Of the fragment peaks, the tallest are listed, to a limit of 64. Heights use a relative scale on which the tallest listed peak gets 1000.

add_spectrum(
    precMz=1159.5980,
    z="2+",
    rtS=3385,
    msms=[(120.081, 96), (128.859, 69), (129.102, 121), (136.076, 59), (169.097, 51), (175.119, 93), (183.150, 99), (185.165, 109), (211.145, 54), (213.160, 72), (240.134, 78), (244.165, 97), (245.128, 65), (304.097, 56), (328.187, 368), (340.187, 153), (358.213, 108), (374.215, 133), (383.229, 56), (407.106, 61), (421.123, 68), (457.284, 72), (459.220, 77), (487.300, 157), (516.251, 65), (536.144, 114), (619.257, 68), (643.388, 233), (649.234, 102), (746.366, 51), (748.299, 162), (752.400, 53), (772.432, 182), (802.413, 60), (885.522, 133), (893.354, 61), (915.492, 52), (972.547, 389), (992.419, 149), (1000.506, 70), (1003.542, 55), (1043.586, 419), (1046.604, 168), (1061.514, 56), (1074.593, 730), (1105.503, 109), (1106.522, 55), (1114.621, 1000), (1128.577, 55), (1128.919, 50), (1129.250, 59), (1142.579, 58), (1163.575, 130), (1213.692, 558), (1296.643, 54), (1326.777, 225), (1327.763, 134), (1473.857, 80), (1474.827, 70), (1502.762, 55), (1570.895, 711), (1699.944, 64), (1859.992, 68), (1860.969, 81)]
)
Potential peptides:
#1 LVDMGCEPFLVAASLEGVLAQR (0.99)
Mods: none | Formula: C102H168N26O31S2 | Precursor mass error: +0.2 ppm | Intensity explained: 64% | From protein: Type II secretion system protein E (Amuc_1585, B2ULL8) | Order taken from the database: L1-V2, M4-G5, G17-V18, A20-Q21
Assignments: 120.08 imm. F | 175.12 y1+ | 185.17 a2+ | 213.16 b2+ | 245.13 internal PF | 304.10 internal DMG | 328.19 b3+ | 358.21 internal PFL | 374.22 y3+ | 407.11 internal DMGC | 421.12 internal MGCE | 457.28 internal PFLV | 487.30 y4+ | 516.25 b5+ | 619.26 b6+ | 643.39 y6+ | 748.30 b7+ | 772.43 y7+ | 885.52 y8+ | 972.55 y9+ | 992.42 b9+ | 1043.59 y10+ | 1105.50 b10+ | 1114.62 y11+ | 1213.69 y12+ | 1326.78 y13+ | 1473.86 y14+ | 1570.90 y15+ | 1699.94 y16+

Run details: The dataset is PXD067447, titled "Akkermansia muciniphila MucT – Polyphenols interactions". Sampled organism(s): Akkermansia muciniphila ATCC BAA-835. The sample: strain: MucT (ATCC BAA-835); material: cells; medium: basal medium; treatment: vehicle control; time: 12 h. The proteins underwent trypsin digestion. The peptide ions were fragmented by HCD; the mass spectrometer was Orbitrap Exploris 480.